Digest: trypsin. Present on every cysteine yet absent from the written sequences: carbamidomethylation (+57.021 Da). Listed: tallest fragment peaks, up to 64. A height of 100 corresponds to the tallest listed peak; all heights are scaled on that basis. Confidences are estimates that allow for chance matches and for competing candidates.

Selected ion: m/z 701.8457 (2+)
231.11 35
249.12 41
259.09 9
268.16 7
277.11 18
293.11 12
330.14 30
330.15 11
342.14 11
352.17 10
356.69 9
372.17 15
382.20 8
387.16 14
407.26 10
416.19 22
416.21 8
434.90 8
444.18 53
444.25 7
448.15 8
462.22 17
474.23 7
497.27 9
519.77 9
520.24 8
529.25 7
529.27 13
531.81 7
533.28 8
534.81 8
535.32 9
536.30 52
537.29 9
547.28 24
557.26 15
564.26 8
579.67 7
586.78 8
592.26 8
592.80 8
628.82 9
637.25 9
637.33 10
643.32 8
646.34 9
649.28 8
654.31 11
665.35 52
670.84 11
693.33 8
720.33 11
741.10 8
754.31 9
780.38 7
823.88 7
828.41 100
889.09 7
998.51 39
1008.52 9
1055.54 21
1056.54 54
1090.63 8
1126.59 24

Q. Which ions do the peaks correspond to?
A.
  536.30 y4
  665.35 y5 +E
  828.41 y6 +Y
  998.51 y8 +GL
  1055.54 y9 +G
  1126.59 y10 +A
  637.33 y11++ +F
  277.11 b2 +EF
  519.77 y9-NH3++
  628.82 y11-NH3++
  330.15 b3-H2O
  387.16 b4-H2O
  444.18 b5-H2O
  557.26 b6-H2O
  720.33 b7-H2O
  693.33 parent-NH3++
  259.09 internal-EE
  293.11 internal-YE
  372.17 internal-EEL

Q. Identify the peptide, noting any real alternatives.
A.
1. EFAGGLYEELFK [99%]

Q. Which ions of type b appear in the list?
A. b2.

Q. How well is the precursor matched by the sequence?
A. theoretical_mz=701.8481; error=-3.4 ppm.

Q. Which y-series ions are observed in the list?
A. y4, y5, y6, y8, y9, y10 and y11.